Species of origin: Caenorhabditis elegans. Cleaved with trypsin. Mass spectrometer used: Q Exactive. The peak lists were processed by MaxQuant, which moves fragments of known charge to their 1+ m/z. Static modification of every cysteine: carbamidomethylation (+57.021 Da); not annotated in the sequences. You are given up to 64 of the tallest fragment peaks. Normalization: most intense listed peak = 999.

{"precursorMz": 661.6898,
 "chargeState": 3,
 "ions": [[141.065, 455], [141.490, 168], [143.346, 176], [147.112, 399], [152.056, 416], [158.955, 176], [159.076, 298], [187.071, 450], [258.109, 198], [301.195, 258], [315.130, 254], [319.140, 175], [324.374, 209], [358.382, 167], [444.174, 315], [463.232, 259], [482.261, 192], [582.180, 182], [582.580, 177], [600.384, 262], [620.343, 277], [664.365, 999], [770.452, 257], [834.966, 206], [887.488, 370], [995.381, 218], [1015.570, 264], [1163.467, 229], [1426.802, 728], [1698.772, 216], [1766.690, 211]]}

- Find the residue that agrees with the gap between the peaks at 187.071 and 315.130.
  That is a gap of 128.059, so it matches glutamine (Q) (residue mass 128.059).

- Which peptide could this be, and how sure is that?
  GEQEIVAQLQNEEIRVK [confident]

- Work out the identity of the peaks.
  y(1) 147.112
a(2) 159.076
b(2) 187.071
internal EQ 258.109
b(3) 315.130
b(4) 444.174
y(10)-NH3++ 620.343
y(11)++ 664.365
y(13)++ 770.452
y(14)++ 834.966
y(7) 887.488
y(8) 1015.570
y(12) 1426.802

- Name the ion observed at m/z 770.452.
  That's y(13)++ at m/z 770.452, in other words the last 13 residues (IVAQLQNEEIRVK), charge 2+.

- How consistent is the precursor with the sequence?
  Calc. m/z 661.6884, error +2.2 ppm.